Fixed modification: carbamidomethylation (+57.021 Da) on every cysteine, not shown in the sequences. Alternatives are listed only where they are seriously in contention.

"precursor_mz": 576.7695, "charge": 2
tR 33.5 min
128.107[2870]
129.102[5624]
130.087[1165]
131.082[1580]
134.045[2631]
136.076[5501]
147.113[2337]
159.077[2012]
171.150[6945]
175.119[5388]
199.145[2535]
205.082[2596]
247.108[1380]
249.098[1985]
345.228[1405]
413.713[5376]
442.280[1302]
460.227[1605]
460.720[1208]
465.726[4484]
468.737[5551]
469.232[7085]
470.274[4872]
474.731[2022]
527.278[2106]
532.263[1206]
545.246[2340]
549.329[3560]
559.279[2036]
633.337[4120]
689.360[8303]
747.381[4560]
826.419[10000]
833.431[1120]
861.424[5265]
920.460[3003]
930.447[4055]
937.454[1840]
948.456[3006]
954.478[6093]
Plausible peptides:
1) DRVVYGGNSAD (99%)
Elemental formula: C47H73N15O19; Calculated mass: 1151.5207 Da; Error: +3.2 ppm; Explained intensity: 34%; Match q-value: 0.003; Neutral mass: 1151.524 Da; Peptide ends: one end was not made by the enzyme; Order not shown by the fragments: D1-V4
Annotated peaks: 134.045 (y1), 136.076 (imm(Y)), 205.082 (y2), 442.280 (a4), 465.726 (b9-18^2), 470.274 (b4), 474.731 (b9^2), 633.337 (b5), 747.381 (b7), 833.431 (a8), 861.424 (b8), 920.460 (a9), 930.447 (b9-18), 948.456 (b9)

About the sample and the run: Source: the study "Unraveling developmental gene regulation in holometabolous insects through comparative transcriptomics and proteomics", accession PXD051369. Sample: Bombyx mori. The sample: material: whole animal; time: pupa, day 3 post-pupation; stage: pupa. Protein cleavage by trypsin. These are HCD spectra acquired on Orbitrap Exploris 480.